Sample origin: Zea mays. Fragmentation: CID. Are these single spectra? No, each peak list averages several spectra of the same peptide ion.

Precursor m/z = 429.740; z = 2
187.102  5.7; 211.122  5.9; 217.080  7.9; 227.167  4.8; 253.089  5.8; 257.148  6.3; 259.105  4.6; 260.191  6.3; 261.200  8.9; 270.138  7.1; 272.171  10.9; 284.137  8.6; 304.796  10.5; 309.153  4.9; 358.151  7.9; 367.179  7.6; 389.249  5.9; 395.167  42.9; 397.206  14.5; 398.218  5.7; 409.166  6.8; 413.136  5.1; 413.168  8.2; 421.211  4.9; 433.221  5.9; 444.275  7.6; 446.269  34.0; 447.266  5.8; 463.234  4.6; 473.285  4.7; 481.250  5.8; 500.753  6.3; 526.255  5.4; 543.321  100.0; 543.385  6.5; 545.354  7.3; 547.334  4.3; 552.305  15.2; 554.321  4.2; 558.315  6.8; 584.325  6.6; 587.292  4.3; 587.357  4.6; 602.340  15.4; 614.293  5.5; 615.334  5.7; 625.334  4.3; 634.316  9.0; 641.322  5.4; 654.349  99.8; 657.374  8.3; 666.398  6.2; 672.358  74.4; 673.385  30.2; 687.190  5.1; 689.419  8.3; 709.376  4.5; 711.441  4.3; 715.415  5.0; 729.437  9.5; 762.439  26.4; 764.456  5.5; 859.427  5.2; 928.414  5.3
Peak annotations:
y2: 260.191
y3: 446.269
y4: 543.321
y4++: 272.171
y5: 672.358
b2: 187.102
y5-H2O: 654.349
prec-NH3++: 421.211
int. PW: 284.137
int. EPW-H2O: 395.167
int. EPW: 413.168
int. EPWL: 526.255
y3 13C: 447.266
Putative peptide: SVEPWLK - 95%
Calculated mass: 857.4647 Da
Cleavages seen: 4 of 6
Residues whose order the peaks leave open: S1-V2, L6-K7